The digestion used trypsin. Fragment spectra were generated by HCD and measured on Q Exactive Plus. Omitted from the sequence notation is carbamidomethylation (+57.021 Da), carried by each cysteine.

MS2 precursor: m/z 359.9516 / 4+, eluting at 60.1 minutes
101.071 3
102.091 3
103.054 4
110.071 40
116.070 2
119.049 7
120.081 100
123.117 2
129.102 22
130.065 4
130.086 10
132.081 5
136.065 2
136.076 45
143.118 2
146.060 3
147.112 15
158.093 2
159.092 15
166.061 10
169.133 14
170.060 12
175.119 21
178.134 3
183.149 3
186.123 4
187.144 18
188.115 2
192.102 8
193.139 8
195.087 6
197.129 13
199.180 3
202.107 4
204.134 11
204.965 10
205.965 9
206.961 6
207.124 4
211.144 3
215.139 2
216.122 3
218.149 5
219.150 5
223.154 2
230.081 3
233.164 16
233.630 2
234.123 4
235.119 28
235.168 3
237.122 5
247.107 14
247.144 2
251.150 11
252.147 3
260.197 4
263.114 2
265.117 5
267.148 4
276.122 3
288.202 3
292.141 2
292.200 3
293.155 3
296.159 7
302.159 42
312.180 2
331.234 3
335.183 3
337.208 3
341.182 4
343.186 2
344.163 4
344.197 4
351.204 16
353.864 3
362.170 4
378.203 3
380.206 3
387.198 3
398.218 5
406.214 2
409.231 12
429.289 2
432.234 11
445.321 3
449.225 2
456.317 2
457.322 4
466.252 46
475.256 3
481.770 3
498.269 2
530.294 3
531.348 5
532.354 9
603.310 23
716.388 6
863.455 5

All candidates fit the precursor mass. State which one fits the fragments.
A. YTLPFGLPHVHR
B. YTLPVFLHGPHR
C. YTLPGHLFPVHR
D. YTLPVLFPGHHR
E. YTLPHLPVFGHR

Choose B, YTLPVFLHGPHR.

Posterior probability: 99%
Matched peaks:
immonium F	120.081
y4	466.252
immonium Y	136.076
y5++	302.159
immonium H	110.071
internal PH	235.119
y5	603.310
y1	175.119
internal TL-CO	187.144
internal PV-CO	169.133
b2-H2O	247.107
internal PV	197.129
y3	409.231
y7++	432.234
internal LH	251.150
internal HG	195.087
y6	716.388
a2	237.122
b2	265.117
internal FLH	398.218
y7	863.455
internal VF-CO	219.150
internal PH-CO	207.124
internal PVF	344.197
b4	475.256
y9+++	353.864
b3	378.203
internal LP	211.144
y9++	530.294
internal LP-CO	183.149
y8++	481.770
internal LH-CO	223.154
internal VF	247.144
y1-NH3	158.093
internal TL	215.139
y2	312.180
y4++	233.630
internal HGP	292.141
y4-NH3	449.225